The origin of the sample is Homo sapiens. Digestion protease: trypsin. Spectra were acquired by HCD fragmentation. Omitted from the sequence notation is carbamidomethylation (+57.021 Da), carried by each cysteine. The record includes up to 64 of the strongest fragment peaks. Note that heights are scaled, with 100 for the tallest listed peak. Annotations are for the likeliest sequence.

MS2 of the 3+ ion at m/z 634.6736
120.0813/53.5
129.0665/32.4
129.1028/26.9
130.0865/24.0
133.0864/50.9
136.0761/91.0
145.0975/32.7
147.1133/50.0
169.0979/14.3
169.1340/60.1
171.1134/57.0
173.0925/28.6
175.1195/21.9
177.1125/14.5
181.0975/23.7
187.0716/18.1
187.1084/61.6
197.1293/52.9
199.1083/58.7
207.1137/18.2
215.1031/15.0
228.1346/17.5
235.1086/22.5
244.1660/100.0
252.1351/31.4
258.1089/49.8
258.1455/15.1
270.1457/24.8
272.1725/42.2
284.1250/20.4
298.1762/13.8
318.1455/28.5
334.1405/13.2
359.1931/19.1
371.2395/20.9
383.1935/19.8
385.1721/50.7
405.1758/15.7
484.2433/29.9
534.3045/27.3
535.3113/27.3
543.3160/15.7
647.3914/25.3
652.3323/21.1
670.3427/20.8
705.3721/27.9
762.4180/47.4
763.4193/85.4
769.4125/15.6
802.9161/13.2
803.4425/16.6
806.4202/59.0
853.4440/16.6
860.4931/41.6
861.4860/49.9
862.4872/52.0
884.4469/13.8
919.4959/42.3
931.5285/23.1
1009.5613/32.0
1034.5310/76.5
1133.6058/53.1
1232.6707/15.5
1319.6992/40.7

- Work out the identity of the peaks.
  129.1028 (y1-18); 130.0865 (y1-17); 147.1133 (y1); 169.1340 (a2); 197.1293 (b2); 252.1351 (int PTA-18); 258.1455 (y2-18); 270.1457 (int PTA); 298.1762 (b3); 385.1721 (int PTAN(deam)); 484.2433 (b5); 652.3323 (b7-18); 670.3427 (b7); 705.3721 (y5); 769.4125 (b8); 802.9161 (y14^2); 806.4202 (y6); 853.4440 (y15^2); 919.4959 (y7); 1034.5310 (y8); 1133.6058 (y9); 1232.6707 (y10); 1319.6992 (y11)

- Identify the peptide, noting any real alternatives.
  {"VPTAN(deam)VSVVDLTCRLEK": "99%"}
Probably mixed in: AGEFVDLYVPR/2 at m/z 633.33, with 129.0665 (b2); 175.1195 (y1); 258.1089 (b3); 272.1725 (y2); 371.2395 (y3); 405.1758 (b4); 534.3045 (y4); 647.3914 (y5); 762.4180 (y6); 861.4860 (y7)